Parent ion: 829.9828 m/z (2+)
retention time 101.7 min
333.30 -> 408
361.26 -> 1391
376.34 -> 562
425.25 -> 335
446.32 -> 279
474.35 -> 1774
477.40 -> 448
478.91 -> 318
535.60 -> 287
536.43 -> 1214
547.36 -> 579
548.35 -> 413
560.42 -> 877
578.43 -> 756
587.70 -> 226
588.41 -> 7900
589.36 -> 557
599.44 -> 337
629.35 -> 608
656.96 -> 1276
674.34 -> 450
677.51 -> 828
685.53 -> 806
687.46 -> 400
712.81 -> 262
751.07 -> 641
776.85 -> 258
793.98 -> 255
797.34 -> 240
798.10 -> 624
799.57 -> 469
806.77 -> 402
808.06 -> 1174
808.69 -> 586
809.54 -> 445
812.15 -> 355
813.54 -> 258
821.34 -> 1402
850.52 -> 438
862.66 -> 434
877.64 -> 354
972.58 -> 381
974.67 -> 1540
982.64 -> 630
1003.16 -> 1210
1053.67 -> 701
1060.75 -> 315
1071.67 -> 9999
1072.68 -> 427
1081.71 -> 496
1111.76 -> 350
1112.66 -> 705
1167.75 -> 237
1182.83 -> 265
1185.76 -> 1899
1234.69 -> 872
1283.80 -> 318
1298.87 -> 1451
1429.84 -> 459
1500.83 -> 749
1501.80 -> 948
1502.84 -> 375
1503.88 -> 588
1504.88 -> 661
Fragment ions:
- y1, 376.34
- y2, 477.40
- y3, 578.43
- y4, 677.51
- y6, 877.64
- y7, 974.67
- y8, 1071.67
- y8^2, 536.43
- y9, 1185.76
- y10, 1298.87
- b1, 361.26
- b2, 474.35
- b3, 588.41
- b4, 685.53
- b7, 982.64
- b8, 1081.71
- b9, 1182.83
- b10, 1283.80
- y9-18, 1167.75
- a1, 333.30
- a2, 446.32
- a3, 560.42
- p-18^2, 821.34
- b3 isotope, 589.36
- y8 isotope, 1072.68
Matches:
* [TMT6plex]-MLNPPAEVTTK[TMT6plex] | 99%
Mods: a TMT 6/10/11-plex tag on the N-terminus and a TMT 6/10/11-plex tag on K11; Formula: C68[13C]8H129N15[15N]2O21S; Error: +1.9 ppm; Explained intensity: 64%; Bonds covered: 9 of 10; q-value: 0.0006; Protein: X-ray repair cross-complementing protein 5 (XRCC5, P13010); Species: Homo sapiens; Neutral mass: 1657.951 Da; Order not fixed by the main ion series: A6-E7

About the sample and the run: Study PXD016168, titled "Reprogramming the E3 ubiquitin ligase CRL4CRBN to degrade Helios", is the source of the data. Sample: Homo sapiens. Sample conditions: run type: fraction series; strain: Jurkat; material: cells; health: T-cell acute lymphoblastic leukemia cell line; time: 4 hours; tmt channels: vehicle (DMSO) x3, ALV1 1 µM, ALV2 1 µM; fraction: 19. The peptides result from digestion with trypsin. Fragment spectra were generated by CID and measured on Orbitrap Fusion Lumos. MS2 resolution: low (0.5 m/z tolerance).